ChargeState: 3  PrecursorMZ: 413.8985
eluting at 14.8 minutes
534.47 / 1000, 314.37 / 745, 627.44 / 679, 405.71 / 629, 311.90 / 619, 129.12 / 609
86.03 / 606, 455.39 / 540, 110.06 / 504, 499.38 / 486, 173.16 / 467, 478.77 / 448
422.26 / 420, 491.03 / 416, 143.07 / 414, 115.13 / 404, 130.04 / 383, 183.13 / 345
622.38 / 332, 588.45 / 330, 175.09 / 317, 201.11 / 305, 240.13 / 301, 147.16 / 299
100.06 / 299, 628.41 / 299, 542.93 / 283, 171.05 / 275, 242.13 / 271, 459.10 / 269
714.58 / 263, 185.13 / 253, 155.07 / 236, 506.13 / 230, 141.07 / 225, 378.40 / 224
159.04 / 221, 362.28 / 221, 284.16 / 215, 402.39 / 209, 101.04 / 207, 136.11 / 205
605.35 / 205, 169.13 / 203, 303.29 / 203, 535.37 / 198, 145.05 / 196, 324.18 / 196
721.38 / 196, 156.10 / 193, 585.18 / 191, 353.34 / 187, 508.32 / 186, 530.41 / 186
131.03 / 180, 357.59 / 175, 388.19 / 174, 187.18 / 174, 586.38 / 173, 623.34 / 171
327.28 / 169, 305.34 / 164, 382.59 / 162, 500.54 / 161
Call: ATSAVSTPPRPR
Probability: 0.99
Calculated mass: 1238.6731 Da | Precursor mass error: +0.4 ppm | Protein: Uncharacterized protein (TGME49_272155, S8GJ81) | Location: 3752-3763 | Protein's organism: Toxoplasma gondii | Observed mass: 1238.674 Da
Peaks accounted for:
mz,ion
534.47,y10²⁺
405.71,y7²⁺
311.90,y5²⁺
455.39,y8²⁺
173.16,b2
491.03,y9²⁺
622.38,y5
175.09,y1
242.13,b3-H2O or y6³⁺
155.07,b2-H2O
362.28,y6²⁺
605.35,y5-NH3
145.05,a2
585.18,y11²⁺
508.32,y4-NH3
623.34,y5 13C

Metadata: The sample derives from Toxoplasma gondii. Digested with trypsin. Which instrument? Orbitrap Eclipse. Low-resolution MS/MS; allow 0.5 m/z on fragment masses.